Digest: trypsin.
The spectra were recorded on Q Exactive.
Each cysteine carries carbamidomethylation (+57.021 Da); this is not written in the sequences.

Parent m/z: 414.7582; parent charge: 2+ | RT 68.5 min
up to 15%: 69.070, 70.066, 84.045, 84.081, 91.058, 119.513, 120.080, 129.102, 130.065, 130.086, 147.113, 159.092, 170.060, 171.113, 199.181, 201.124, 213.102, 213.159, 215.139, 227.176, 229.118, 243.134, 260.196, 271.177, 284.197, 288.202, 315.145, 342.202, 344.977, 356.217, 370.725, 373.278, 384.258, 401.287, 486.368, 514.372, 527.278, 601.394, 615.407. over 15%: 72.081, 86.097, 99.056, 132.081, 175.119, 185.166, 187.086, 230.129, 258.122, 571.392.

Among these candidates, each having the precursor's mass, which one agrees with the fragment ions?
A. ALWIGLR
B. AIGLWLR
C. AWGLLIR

C, AWGLLIR.

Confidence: 99%
Peak identities:
175.12 y1 +R
288.20 y2 +I
401.29 y3 +L
514.37 y4 +L
571.39 y5 +G
258.12 b2 +AW
315.15 b3 +G
271.18 y2-NH3
384.26 y3-NH3
370.73 y6-NH3++
230.13 a2
171.11 internal GL
199.18 internal LL-CO
227.18 internal LL
284.20 internal GLL
86.10 immonium L/I
159.09 immonium W